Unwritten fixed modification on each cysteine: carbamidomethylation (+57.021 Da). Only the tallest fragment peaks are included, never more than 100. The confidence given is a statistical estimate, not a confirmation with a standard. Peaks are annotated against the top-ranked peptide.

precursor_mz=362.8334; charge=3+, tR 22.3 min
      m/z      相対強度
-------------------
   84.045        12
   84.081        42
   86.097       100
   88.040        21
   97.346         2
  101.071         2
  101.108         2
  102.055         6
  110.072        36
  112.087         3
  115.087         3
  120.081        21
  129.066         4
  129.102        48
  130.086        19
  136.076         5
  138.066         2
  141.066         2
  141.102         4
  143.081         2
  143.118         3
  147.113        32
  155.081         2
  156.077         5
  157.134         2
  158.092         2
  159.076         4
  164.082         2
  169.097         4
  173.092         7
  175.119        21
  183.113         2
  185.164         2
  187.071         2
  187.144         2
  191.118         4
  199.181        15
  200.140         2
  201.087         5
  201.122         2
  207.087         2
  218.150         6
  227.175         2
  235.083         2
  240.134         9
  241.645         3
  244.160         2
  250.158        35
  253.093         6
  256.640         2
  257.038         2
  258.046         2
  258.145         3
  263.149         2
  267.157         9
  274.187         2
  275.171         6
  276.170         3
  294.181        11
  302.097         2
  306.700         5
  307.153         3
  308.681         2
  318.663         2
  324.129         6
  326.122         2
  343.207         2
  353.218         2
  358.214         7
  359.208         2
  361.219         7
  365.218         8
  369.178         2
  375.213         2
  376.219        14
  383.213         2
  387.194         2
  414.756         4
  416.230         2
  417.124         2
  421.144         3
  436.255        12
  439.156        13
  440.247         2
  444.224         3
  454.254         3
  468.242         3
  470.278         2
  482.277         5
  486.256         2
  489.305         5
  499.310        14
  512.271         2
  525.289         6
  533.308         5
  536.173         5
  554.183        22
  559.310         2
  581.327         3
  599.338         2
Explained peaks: 147.113 is y_1, 294.181 is y_2, 365.218 is y_3, 183.113 is y_3^2, 436.255 is y_4, 533.308 is y_5, 267.157 is y_5^2, 253.093 is b_2, 324.129 is b_3, 439.156 is b_4, 554.183 is b_5, 326.122 is b_6^2, 129.102 is y_1-H2O, 130.086 is y_1-NH3, 276.170 is y_2-H2O, 235.083 is b_2-H2O, 421.144 is b_4-H2O, 536.173 is b_5-H2O, 240.134 is internal PAA, 302.097 is internal DAD, 417.124 is internal DADD, 84.081 is imm(K-NH3), 88.040 is imm(D), 101.108 is imm(K), 110.072 is imm(H), 120.081 is imm(F)
Best hit: HDADDPAAFK, confident
Modifications: none; Formula: C47H67N13O17; Monoisotopic mass: 1085.4778 Da; Error: +0.5 ppm; Bonds covered: 8 of 9; Observed mass: 1085.478 Da
Apparently also in the isolation window: EKEVLITGAK, 3+, precursor 363.22. Ions: 218.150 is y_2, 258.145 is b_2, 275.171 is y_3, 376.219 is y_4, 486.256 is b_4, 489.305 is y_5, 599.338 is b_5

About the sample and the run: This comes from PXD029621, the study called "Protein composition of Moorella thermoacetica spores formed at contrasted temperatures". Sample: Moorella thermoacetica ATCC 39073. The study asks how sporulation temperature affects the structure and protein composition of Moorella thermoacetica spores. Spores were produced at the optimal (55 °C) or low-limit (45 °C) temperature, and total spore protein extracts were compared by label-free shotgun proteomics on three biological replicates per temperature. Experimental condition: strain: ATCC 39073; material: spores; treatment: sporulation at 55 °C; medium: meat liver agar; extract: total spore protein extract. Enzymatic digestion was performed using trypsin. Spectra from Exactive Plus, fragmentation method HCD.